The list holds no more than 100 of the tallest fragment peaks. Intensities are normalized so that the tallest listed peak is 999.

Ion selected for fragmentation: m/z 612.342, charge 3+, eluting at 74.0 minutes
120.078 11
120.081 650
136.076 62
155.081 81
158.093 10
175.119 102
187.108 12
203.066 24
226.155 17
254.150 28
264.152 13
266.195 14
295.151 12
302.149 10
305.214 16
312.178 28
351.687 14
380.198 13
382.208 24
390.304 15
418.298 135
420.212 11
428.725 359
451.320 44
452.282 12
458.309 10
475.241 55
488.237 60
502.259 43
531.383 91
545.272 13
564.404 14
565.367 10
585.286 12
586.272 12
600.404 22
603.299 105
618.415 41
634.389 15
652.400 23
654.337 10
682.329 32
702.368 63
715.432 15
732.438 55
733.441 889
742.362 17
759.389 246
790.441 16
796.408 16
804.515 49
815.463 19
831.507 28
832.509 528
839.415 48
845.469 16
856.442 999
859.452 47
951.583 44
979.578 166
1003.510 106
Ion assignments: 175.119 = y1, 312.178 = y2, 475.241 = y3, 603.299 = y4, 702.368 = y5, 351.687 = y5++, 759.389 = y6, 380.198 = y6++, 856.442 = y7, 428.725 = y7++, 1003.510 = y8, 502.259 = y8++, 418.298 = b1, 531.383 = b2, 618.415 = b3, 733.441 = b4, 832.509 = b5, 979.578 = b6, 158.093 = y1-NH3, 295.151 = y2-NH3, 585.286 = y4-H2O, 586.272 = y4-NH3, 742.362 = y6-NH3, 839.415 = y7-NH3, 420.212 = y7-NH3++, 600.404 = b3-H2O, 715.432 = b4-H2O, 390.304 = a1, 804.515 = a5, 951.583 = a6, 155.081 = PG internal, 203.066 = SD internal, 254.150 = PGV internal, 302.149 = FPG internal, 382.208 = PGVQ internal, 545.272 = PGVQY internal, 682.329 = PGVQYH internal, 120.081 = imm(F), 136.076 = imm(Y), 305.214 = tag ion
Leading candidate: (tmtpro)-LLSDVFPGVQYHR, probability 0.99
PTMs: a TMTpro tag on the N-terminus; Matched intensity: 92%; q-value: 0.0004; Residues whose order the peaks leave open: none

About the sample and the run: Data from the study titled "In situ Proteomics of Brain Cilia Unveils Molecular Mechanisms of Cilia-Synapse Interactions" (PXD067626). The biological source of the sample is Mus musculus. Sample details: extract: streptavidin-enriched biotinylated proteins; fraction: fraction 9. The digest was prepared with trypsin. MS2 fragmentation method: HCD.